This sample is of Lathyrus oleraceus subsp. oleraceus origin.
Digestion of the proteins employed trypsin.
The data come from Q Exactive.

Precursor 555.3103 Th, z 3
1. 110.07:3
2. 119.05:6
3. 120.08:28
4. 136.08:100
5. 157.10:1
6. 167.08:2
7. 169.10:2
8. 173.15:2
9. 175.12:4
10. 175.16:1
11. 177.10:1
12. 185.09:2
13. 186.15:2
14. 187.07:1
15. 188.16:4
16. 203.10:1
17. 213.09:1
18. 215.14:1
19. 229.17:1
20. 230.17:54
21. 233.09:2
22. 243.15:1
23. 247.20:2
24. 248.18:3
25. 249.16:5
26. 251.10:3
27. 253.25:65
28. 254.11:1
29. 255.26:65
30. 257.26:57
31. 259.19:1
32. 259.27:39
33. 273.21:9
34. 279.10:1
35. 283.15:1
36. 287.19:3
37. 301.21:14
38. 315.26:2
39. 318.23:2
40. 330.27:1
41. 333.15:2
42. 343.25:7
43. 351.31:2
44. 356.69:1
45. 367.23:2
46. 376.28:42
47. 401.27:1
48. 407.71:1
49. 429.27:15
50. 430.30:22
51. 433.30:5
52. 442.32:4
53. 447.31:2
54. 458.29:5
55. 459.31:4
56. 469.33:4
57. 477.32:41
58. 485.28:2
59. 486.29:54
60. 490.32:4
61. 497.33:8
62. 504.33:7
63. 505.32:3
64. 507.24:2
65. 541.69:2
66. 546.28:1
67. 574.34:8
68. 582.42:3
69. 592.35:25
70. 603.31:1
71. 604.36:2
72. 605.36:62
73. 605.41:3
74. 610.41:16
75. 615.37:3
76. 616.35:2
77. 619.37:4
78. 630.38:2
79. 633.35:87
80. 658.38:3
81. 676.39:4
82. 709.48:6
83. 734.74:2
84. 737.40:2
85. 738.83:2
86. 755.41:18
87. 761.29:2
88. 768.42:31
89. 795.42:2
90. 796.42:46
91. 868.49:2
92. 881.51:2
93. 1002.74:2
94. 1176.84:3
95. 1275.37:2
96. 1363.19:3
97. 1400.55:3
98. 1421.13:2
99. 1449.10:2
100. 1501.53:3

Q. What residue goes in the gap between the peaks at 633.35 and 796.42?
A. The spacing of 163.07 matches tyrosine (Y), whose residue mass is 163.06.

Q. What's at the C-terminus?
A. K, that is, lysine.

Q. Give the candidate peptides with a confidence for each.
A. (tmt)-AQGFYIYDTK(tmt) - secure

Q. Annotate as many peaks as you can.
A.
F immonium: 120.08
Y immonium: 136.08
intact tag: 230.17
int YD-CO: 251.10
a1: 273.21
int YD: 279.10
b1: 301.21
int QGF: 333.15
y1: 376.28
a2: 401.27
b2: 429.27
a3: 458.29
y2-H2O: 459.31
y2: 477.32
b3: 486.29
y3-H2O: 574.34
y3: 592.35
a4: 605.36
b4: 633.35
y4-H2O: 737.40
y4: 755.41
a5: 768.42
b5: 796.42
y5: 868.49

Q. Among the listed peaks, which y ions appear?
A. y1, y2, y3, y4 and y5.

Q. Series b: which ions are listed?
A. b1, b2, b3, b4 and b5.

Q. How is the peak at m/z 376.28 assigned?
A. It is y1 at m/z 376.28: the last residue (K), charge 1+.